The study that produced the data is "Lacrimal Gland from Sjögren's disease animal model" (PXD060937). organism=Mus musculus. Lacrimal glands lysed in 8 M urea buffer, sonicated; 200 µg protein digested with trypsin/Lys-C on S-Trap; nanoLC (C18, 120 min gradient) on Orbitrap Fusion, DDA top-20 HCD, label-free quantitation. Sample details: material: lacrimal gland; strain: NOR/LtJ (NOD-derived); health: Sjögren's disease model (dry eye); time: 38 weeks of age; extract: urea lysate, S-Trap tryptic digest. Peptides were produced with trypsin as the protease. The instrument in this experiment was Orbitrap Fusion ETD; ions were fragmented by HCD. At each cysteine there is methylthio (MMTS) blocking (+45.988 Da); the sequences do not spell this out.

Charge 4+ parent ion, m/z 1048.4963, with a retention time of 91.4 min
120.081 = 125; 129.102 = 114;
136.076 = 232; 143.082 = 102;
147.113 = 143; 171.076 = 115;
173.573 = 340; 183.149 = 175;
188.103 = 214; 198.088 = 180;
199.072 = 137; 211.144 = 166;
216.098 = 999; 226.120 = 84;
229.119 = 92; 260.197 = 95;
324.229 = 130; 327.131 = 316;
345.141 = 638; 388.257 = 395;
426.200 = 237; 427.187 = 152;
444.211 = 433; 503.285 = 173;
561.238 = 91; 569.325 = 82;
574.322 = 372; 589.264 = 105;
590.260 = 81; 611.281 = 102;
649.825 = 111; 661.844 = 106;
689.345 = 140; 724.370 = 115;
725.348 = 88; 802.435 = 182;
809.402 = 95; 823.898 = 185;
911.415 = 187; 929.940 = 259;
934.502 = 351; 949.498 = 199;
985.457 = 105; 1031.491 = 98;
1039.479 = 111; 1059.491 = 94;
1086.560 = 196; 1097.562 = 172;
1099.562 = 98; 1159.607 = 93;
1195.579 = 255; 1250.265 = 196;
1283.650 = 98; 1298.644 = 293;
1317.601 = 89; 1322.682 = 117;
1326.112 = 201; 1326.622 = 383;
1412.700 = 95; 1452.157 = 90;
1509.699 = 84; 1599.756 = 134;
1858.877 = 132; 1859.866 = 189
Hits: {"NTEVYPILSSALHDPQYFEQPDSFNPDHFLDAN(deam)GALK": "98%"}
Monoisotopic mass: 4189.9545 Da; Error: +0.4 ppm; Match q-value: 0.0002; Residues whose order the peaks leave open: N1-T2, P6-L12, H13-D14, P15-Q20, P21-D22, S23-F24, P26-D27, G34-A35
Annotation: [(147.113, "y1 +K"), (260.197, "y2 +L"), (388.257, "y4 +GA"), (503.285, "y5 +N(deam)"), (574.322, "y6 +A"), (689.345, "y7 +D"), (802.435, "y8 +L"), (949.498, "y9 +F"), (1086.560, "y10 +H"), (1298.644, "y12 +PD"), (649.825, "y12 2+"), (1412.700, "y13 +N"), (823.898, "y15 2+ +SF"), (1858.877, "y17 +PD"), (929.940, "y17 2+"), (1326.112, "y23 2+"), (1452.157, "y25 2+ +HD"), (1195.579, "y32 3+"), (216.098, "b2 +NT"), (345.141, "b3 +E"), (444.211, "b4 +V"), (129.102, "y1-H2O"), (985.457, "y18-NH3 2+"), (1317.601, "y23-NH3 2+"), (198.088, "b2-H2O"), (199.072, "b2-NH3"), (327.131, "b3-H2O"), (426.200, "b4-H2O"), (427.187, "b4-NH3"), (589.264, "b5-H2O"), (188.103, "a2"), (183.149, "int. PI-CO"), (211.144, "int. PI"), (226.120, "int. PQ"), (229.119, "int. EV"), (324.229, "int. PIL"), (120.081, "imm F"), (136.076, "imm Y"), (1326.622, "y23 2+ isotope"), (1859.866, "y17 isotope")]